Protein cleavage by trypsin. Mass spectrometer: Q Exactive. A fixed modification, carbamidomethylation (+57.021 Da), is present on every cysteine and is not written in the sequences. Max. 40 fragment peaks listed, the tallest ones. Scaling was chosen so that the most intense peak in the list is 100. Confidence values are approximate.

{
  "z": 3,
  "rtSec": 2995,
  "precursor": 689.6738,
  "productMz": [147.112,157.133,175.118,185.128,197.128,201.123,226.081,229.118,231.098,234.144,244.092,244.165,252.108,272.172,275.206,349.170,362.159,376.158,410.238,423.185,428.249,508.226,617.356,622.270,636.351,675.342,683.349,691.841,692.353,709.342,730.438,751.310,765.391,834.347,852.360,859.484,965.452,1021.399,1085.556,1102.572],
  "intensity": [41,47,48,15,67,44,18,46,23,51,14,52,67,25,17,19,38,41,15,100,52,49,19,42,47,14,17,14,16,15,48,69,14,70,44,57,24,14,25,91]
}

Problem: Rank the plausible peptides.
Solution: {"HNQQNETLNEELENVKK": "secure"}

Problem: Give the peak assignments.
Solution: y(1) = 147.112, internal NE-H2O = 226.081, internal ET = 231.098, internal NE = 244.092, b(2) = 252.108, y(2) = 275.206, b(3)-H2O = 362.159, b(6)²⁺ = 376.158, b(4) = 508.226, y(5) = 617.356, b(5) = 622.270, y(6) = 730.438, b(6) = 751.310, b(7)-H2O = 834.347, b(7) = 852.360, y(7) = 859.484, b(8) = 965.452, y(9)-NH3 = 1085.556, y(9) = 1102.572